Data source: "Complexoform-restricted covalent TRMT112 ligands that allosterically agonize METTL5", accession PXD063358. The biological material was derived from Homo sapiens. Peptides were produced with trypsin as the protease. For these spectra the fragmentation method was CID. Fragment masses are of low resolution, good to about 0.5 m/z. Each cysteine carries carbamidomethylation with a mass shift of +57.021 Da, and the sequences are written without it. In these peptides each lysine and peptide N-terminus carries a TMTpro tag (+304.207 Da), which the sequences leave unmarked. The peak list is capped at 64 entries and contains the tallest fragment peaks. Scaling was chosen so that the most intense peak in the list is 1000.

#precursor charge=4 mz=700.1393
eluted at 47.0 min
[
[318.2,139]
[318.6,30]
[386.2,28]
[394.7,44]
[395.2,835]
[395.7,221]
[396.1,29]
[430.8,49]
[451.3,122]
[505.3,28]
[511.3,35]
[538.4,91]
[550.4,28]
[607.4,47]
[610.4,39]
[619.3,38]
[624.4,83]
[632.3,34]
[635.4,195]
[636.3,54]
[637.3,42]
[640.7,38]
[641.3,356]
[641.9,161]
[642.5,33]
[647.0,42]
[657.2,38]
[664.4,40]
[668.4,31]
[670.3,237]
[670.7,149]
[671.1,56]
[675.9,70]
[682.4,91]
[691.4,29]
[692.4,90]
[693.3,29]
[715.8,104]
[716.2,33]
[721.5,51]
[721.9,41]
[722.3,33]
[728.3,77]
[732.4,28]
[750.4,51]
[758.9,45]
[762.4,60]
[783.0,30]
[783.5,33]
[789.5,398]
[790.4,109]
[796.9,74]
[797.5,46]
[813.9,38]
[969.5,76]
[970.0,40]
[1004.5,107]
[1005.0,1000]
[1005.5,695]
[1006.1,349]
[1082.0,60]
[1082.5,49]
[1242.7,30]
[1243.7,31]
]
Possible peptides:
#1 AAESVSKPDVSEEAPGPSK [99%]
Chemical formula: C103[13C]21H204N24[15N]6O41 | Share of listed intensity explained: 50% | Cleavages seen: 8 of 18 | Source protein: Replication termination factor 2 (RTF2, Q9BY42) | Residues the ladder does not order: A1-V5, S6-K7, P8-E13
Ions assigned: 451.3: y1, 538.4: y2, 635.4: y3, 318.2: y3^2, 692.4: y4, 789.5: y5, 395.2: y5^2, 430.8: y6^2, 758.9: y12^2, 762.4: b5, 641.3: b7^2, 969.5: b13^2, 1005.0: b14^2, 1082.0: b16^2, 636.3: y3 isotope, 693.3: y4 isotope, 790.4: y5 isotope